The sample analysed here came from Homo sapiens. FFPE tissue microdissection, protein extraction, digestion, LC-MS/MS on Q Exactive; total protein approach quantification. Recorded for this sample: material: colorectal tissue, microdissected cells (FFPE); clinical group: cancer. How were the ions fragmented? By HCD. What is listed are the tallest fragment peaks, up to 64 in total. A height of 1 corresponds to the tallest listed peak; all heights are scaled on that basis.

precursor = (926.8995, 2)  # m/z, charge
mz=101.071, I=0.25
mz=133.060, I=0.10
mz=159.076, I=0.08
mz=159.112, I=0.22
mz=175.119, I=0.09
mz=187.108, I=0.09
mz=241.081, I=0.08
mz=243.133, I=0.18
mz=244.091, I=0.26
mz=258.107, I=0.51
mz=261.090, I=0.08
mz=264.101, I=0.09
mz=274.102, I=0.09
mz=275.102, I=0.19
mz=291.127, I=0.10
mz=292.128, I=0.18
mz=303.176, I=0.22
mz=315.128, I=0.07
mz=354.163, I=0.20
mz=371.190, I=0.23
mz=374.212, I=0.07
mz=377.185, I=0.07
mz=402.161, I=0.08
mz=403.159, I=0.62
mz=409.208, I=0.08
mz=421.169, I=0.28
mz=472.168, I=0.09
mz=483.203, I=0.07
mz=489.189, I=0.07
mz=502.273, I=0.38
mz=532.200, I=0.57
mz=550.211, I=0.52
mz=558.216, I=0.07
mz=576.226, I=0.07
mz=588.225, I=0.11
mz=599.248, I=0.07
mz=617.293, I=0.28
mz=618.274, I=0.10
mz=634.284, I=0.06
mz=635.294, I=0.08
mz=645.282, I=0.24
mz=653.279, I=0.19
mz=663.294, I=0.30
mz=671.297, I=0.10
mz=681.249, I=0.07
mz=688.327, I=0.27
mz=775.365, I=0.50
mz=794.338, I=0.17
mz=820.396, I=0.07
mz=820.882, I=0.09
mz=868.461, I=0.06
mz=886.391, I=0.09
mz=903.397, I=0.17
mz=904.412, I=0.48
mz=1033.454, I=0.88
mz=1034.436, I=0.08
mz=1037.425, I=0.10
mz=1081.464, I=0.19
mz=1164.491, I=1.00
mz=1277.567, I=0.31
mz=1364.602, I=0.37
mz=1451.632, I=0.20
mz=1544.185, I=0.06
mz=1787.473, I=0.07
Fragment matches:
mz,ion
175.12,y1 +R
303.18,y2 +Q
374.21,y3 +A
502.27,y4 +Q
617.29,y5 +D
688.33,y6 +A
775.37,y7 +S
904.41,y8 +E
1033.45,y9 +E
1164.49,y10 +M
1277.57,y11 +L
1364.60,y12 +S
1451.63,y13 +S
159.08,b2 +SA
274.10,b3 +D
402.16,b4 +Q
489.19,b5 +S
576.23,b6 +S
886.39,y8-18
472.17,b5-17
558.22,b6-18
671.30,b7-18
244.09,int DQ
261.09,int ME
315.13,int ADQ
101.07,imm Q
Proposed peptide: SADQSSLMEESADQAQR
Probability: 0.99
Mods: none; Theoretical neutral mass: 1851.7905 Da; Precursor error: -3.3 ppm; Intensity explained: 49%; From protein: Dynamin-2 (DNM2, P50570); Position in protein: 702-718; Taxon: Homo sapiens; Neutral mass: 1851.784 Da